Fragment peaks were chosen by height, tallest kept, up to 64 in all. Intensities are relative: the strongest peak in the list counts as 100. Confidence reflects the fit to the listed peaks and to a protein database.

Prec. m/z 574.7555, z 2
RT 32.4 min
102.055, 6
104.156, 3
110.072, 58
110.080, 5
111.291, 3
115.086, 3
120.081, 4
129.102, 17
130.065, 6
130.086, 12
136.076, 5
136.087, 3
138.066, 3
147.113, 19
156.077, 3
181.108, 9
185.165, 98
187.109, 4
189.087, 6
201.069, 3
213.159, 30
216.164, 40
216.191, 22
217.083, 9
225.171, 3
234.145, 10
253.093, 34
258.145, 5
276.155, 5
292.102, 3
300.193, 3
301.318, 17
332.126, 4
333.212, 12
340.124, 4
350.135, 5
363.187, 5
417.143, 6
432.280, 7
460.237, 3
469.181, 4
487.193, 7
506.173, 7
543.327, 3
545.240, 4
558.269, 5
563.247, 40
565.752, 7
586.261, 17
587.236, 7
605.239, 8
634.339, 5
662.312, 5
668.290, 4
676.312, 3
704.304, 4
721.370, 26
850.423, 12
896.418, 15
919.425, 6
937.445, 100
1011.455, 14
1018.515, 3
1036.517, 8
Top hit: HDSFVPCSEK
Assignment confidence: 99%
Molecular formula: C49H73N13O17S | Precursor mass error: -0.3 ppm | Intensity explained: 35% | Bond coverage: 7 of 9 | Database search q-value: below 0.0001 | Source protein: ARF GTPase-activating protein GIT1 (Git1, Q68FF6) | Protein's organism: Mus musculus | Observed mass: 1147.496 Da
Peak labels:
147.113 y1
276.155 y2
363.187 y3
563.247 y5
662.312 y6
896.418 y8
253.093 b2
340.124 b3
487.193 b4
586.261 b5
129.102 y1-H2O
130.086 y1-NH3
258.145 y2-H2O
545.240 y5-H2O
469.181 b4-H2O
558.269 a5
565.752 prec-H2O^2
332.126 DSF-H2O internal
350.135 DSF internal
417.143 PCSE internal
102.055 E immonium
110.072 H immonium
120.081 F immonium
Probable second peptide in the scan: LVSESSDVVSK (2+, m/z 575.30): b2 213.159, y2 234.145, b3 300.193, y3 333.212, y4 432.280, y6 634.339, y7 721.370, y9 937.445, y10 1036.517

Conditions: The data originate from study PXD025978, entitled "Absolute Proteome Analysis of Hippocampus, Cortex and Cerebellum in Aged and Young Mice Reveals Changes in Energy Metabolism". Sample source (organism): Mus musculus. Enzymatic digestion was performed using trypsin. Precursors were fragmented using HCD; instrument: Q Exactive HF.